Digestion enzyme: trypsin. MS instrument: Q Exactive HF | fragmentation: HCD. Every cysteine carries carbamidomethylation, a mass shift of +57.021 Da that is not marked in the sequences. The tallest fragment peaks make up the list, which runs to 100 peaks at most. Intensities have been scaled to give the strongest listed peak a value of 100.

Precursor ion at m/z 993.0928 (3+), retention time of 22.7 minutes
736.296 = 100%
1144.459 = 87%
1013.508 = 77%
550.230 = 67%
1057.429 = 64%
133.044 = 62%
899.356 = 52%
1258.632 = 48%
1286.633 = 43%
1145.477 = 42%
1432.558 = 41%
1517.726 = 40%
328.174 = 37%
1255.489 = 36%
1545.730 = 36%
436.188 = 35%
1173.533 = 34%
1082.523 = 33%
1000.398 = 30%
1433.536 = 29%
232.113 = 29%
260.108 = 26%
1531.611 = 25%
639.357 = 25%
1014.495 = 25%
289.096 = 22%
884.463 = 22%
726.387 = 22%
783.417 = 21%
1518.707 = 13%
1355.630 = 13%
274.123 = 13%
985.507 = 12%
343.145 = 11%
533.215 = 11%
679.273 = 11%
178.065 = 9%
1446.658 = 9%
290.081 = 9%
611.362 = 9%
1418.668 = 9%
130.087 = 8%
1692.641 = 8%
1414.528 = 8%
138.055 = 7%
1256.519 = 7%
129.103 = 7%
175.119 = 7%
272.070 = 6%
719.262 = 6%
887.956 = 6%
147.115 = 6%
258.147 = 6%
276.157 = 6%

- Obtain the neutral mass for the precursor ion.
  2976.257 Da, from (m/z − 1.00728) × 3.

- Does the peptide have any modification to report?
  No modification to report.

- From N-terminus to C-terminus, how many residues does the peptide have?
  Its length is 26 residues.

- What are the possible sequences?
  NGRPTLSGTECLCVCQSGTYGENCEK [99%]

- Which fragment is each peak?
  y1	147.12
y2	276.16
y3	436.19
y4	550.23
y5	679.27
y6	736.30
y7	899.36
y8	1000.40
y9	1057.43
y10	1144.46
y12	1432.56
y13	1531.61
b3	328.17
b6	639.36
b7	726.39
b8	783.42
b9	884.46
b10	1013.51
b11	1173.53
b12	1286.63
b13	1446.66
b14	1545.73
y1-H2O	129.10
y1-NH3	130.09
y2-H2O	258.15
y6-NH3	719.26
y11-NH3	1255.49
y12-H2O	1414.53
a6	611.36
a10	985.51
a12	1258.63
a14	1517.73
CV-CO internal	232.11
CV internal	260.11
EC-H2O internal	272.07
CL internal	274.12
CQ internal	289.10
EC internal	290.08
immonium C(cam)	133.04

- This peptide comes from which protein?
  Complement component C6 (C6, P13671), residues 529 to 554.

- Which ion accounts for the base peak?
  m/z 736.296, ion y6, the last 6 residues (GENCEK), charge 1+.

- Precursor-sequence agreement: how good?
  theoretical_mz=993.0896; error=+3.2 ppm.

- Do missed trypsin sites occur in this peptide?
  Count: 0.